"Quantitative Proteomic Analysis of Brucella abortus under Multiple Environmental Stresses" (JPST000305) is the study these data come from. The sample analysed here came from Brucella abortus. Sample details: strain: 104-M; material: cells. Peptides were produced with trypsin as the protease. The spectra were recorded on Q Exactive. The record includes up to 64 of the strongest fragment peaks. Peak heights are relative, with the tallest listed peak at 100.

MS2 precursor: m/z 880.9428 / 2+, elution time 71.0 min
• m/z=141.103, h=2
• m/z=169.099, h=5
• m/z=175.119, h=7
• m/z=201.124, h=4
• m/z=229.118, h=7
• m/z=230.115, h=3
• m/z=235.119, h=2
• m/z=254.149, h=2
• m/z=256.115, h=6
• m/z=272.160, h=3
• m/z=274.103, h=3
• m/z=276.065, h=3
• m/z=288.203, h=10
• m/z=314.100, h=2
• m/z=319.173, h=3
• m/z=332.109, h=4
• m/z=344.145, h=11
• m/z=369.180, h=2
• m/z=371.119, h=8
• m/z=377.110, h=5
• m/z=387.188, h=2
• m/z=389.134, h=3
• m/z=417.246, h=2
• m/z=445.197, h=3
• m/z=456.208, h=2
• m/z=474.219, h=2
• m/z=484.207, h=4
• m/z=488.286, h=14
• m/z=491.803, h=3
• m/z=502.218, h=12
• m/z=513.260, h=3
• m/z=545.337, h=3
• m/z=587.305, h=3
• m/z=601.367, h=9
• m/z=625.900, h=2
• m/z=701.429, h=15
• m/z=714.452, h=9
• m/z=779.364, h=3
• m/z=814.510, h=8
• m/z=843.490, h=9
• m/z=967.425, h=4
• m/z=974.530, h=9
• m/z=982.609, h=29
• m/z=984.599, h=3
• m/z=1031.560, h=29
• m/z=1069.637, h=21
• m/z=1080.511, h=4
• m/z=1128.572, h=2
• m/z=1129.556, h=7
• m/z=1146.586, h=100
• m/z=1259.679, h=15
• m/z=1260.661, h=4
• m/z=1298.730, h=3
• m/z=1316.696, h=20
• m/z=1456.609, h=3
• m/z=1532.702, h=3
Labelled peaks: 175.12 [y1], 288.20 [y2], 417.25 [y3], 488.29 [y4], 601.37 [y5], 714.45 [y6], 843.49 [y7], 974.53 [y8], 1031.56 [y9], 1146.59 [y10], 1259.68 [y11], 1316.70 [y12], 229.12 [b2], 344.15 [b3], 445.20 [b4], 502.22 [b5], 1128.57 [y10-H2O], 1129.56 [y10-NH3], 484.21 [b5-H2O], 201.12 [a2], 474.22 [a5], 254.15 [internal TGI-H2O], 272.16 [internal TGI], 274.10 [internal DTG], 314.10 [internal DDT-H2O], 332.11 [internal DDT], 387.19 [internal DTGI], 389.13 [internal DDTG]
Ranked matches:
* LDDTGIN[+0.9840]GMELIAEIR | 0.99
Modified residues: deamidation on N7; Calculated mass: 1759.8662 Da; Precursor neutral mass: 1759.871 Da; Stretches of unproven order: L1-D2